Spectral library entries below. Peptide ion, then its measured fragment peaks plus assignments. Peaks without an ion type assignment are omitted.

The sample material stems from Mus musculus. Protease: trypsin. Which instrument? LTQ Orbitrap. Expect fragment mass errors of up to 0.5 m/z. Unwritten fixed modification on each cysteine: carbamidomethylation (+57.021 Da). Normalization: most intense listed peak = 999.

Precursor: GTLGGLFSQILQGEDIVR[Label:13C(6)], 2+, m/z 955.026
272.02 499 b3+
508.31 441 y4+
694.12 572 y6+
822.66 342 y7+
843.36 566 b9-H2O+
935.59 904 y8+
946.21 310 precursor-H2O++
1048.66 809 y9+
1087.42 329 b11+
1263.89 402 y11+
1410.97 999 y12+
1412.09 428 y12+ iso1
1711.89 410 b17-NH3+
Confidence: 99%

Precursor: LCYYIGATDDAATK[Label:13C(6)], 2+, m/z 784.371
274.14 80 b2+
437.32 106 b3+
511.28 73 y5+
600.24 224 b4+
626.35 124 y6+
685.48 73 a5+
713.26 396 b5+
727.50 195 y7+
770.31 122 b6+
775.43 692 precursor-H2O++
798.48 158 y8+
841.46 123 b7+
855.51 999 y9+
968.55 338 y10+
1131.56 275 y11+
1294.69 311 y12+
1415.56 55 b13+
Confidence: 99%

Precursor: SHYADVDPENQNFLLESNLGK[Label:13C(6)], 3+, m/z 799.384
437.37 116 y4+
524.42 295 y5+
629.04 253 b11++
635.35 120 y6-H2O+ or y11++
653.45 458 y6+
673.29 153 b6+
685.80 157 b12++
691.86 185 y12++
759.57 999 b13++
766.37 699 y7+
788.16 896 b7+
816.18 542 b14++
862.64 295 y15++
872.66 805 b15++
879.51 559 y8+
937.24 655 b16++
980.76 303 b17++
1014.54 114 b9+
1026.55 145 y9+
1037.59 116 b18++
1094.30 794 b19++
1122.86 143 b20++
1140.55 163 y10+
Confidence: 99%

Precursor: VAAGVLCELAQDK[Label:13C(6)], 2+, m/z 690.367
268.20 115 y2+
299.21 79 b4+
370.22 98 a5+
396.22 220 y3+
398.32 230 b5+
467.23 639 y4+
511.36 201 b6+
580.33 146 y5+
605.43 577 y11++
681.22 539 precursor-H2O++
709.35 139 y6+
800.41 140 b8+
851.38 88 y7-H2O+
869.43 631 y7+
895.49 75 b9-H2O+
913.38 602 b9+
964.54 88 y8-H2O+
982.54 999 y8+
984.61 355 b10+
1112.52 318 b11+
1138.64 153 y10+
1209.71 111 y11+
1227.58 140 b12+
Confidence: 99%